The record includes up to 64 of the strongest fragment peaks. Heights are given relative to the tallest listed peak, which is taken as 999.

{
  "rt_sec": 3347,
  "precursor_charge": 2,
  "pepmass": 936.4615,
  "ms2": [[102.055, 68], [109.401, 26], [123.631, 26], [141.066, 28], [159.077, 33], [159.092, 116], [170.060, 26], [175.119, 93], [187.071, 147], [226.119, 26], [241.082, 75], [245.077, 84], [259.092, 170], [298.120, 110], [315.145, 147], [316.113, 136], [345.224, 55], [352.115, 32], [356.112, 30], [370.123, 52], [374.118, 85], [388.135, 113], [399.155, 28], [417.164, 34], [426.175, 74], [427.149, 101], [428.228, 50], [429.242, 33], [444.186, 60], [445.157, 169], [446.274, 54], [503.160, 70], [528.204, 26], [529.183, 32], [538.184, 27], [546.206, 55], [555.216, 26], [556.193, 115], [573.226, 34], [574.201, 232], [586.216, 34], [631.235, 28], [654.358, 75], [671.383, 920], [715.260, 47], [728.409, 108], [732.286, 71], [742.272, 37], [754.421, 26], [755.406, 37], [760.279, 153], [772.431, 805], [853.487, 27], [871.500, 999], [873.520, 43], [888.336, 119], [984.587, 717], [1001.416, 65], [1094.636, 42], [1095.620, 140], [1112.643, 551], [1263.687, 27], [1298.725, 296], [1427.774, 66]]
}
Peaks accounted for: 175.119 [y1] | 345.224 [y3] | 446.274 [y4] | 671.383 [y6] | 772.431 [y7] | 871.500 [y8] | 984.587 [y9] | 1112.643 [y10] | 1298.725 [y11] | 1427.774 [y12] | 187.071 [b2] | 316.113 [b3] | 445.157 [b4] | 574.201 [b5] | 760.279 [b6] | 888.336 [b7] | 1001.416 [b8] | 429.242 [y4-NH3] | 654.358 [y6-NH3] | 754.421 [y7-H2O] | 755.406 [y7-NH3] | 853.487 [y8-H2O] | 1094.636 [y10-H2O] | 1095.620 [y10-NH3] | 427.149 [b4-H2O] | 556.193 [b5-H2O] | 742.272 [b6-H2O] | 159.077 [a2] | 417.164 [a4] | 546.206 [a5] | 732.286 [a6] | 226.119 [int PQ] | 241.082 [int EE-H2O] | 245.077 [int DE] | 259.092 [int EE] | 315.145 [int WQ] | 356.112 [int DEE-H2O] | 370.123 [int EEE-H2O] | 374.118 [int DEE] | 388.135 [int EEE] | 426.175 [int EWQ-H2O] | 428.228 [int WQI] | 444.186 [int EWQ] | 503.160 [int DEEE] | 102.055 [immonium E] | 159.092 [immonium W]
Candidates, best first:
1) ADEEEWQIVTPQTGLR, 99%
Modified residues: none
Monoisotopic mass: 1870.9061 Da
Mass error: +1.2 ppm
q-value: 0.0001
From protein: Titin (Ttn, A2ASS6)
Organism: Mus musculus
Observed mass: 1870.908 Da

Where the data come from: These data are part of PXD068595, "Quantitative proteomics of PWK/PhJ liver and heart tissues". Source species: Mus musculus. Study of the PWK/PhJ mouse as a model of diet-induced steatohepatitis with cardiac dysfunction. Male and female mice housed at thermoneutral or room temperature were fed chow or Western diet, and liver and heart tissues were profiled by label-free proteomics. Conditions of this sample: strain: PWK/PhJ; material: heart. The protease used was trypsin. Note that the data were acquired on Orbitrap Exploris 480 with HCD fragmentation.